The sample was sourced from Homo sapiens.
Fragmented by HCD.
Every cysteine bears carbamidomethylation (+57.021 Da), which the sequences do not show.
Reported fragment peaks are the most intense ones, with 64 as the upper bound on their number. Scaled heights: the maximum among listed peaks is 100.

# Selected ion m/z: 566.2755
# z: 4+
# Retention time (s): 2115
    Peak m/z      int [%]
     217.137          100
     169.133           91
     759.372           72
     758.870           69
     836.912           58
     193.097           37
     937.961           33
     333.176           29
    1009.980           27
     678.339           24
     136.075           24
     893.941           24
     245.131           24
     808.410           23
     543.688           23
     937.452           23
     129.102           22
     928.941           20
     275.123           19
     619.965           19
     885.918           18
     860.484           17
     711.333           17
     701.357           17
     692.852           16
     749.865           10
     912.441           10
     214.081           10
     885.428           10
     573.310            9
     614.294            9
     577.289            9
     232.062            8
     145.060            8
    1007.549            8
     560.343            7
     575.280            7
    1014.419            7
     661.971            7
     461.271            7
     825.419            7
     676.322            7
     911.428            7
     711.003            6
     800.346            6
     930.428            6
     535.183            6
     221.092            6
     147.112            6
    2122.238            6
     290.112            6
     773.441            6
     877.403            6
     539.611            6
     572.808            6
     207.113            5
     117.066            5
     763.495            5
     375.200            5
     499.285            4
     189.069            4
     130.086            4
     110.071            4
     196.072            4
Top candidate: IMGSSNGVDQEHFSNVVKGEK
Posterior probability: 0.99
Also possible: none close
PTMs: none
Precursor error: -0.8 ppm
Intensity explained: 55%
Species: Homo sapiens
Neutral mass: 2261.073 Da
Stretches of unproven order: I1-M2, G3-S4, Q10-E11, S14-V16, G19-E20
Interpreted peaks:
- immonium H, 110.07
- internal GS-CO, 117.07
- y(1)-H2O, 129.10
- y(1)-NH3, 130.09
- internal GS, 145.06
- y(1), 147.11
- internal MG, 189.07
- a(2), 217.14
- b(2), 245.13
- y(3), 333.18
- y(4), 461.27
- y(5), 560.34
- y(10)^2, 572.81
- y(12)^2, 701.36
- y(13)-H2O^2, 749.87
- y(13)^2, 758.87
- y(13)^2 13C, 759.37
- y(14)^2, 808.41
- y(15)^2, 836.91
- y(8), 860.48
- y(16)-NH3^2, 885.43
- y(16)^2, 893.94
- y(17)-NH3^2, 928.94
- y(17)^2, 937.45
- y(17)^2 13C, 937.96
- y(9), 1007.55